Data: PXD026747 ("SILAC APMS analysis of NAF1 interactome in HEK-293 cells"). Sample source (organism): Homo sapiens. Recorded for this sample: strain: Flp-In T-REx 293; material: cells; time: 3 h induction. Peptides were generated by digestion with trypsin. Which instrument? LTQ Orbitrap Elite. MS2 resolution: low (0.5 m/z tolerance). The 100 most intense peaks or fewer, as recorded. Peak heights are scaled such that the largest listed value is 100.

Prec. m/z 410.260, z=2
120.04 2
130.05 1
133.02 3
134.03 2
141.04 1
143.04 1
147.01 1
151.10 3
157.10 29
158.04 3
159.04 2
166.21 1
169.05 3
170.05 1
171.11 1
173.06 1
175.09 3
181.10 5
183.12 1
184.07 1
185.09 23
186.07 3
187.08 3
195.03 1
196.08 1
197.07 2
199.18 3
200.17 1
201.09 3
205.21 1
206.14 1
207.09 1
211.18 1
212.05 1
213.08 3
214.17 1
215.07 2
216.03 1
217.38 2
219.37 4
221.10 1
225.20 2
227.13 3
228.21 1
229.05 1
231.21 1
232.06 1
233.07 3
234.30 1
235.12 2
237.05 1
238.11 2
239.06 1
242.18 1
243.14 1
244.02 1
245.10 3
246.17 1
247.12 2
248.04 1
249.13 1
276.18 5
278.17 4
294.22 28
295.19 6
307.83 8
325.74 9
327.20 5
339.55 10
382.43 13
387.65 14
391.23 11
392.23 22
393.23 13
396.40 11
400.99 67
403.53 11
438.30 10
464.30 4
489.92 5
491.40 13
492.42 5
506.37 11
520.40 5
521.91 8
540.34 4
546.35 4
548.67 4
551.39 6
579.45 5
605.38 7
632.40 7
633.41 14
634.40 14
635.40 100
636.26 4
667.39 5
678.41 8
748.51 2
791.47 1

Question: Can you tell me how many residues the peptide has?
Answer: It contains 7 residues.

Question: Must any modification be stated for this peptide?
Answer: Yes. Modification entry: a SILAC label on K7.

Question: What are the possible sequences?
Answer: AIELLEK[Label:2H(4)]
Confidence: confident, 99%
Alternative assignments: none in contention

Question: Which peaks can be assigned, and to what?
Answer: 151.10 y1, 157.10 a2, 185.09 b2, 400.99 precursor-H2O 2+, 506.37 y4, 540.34 b5, 635.40 y5, 636.26 y5 iso1, 748.51 y6

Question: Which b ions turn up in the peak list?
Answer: b2 and b5.

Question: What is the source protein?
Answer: Protein lin-7 homolog A (LIN7A, O14910), residues 32 to 38; the same sequence is also encoded elsewhere (other genes: 1).

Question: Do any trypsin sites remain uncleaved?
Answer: No missed sites.

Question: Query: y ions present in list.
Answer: y1, y4, y5 and y6.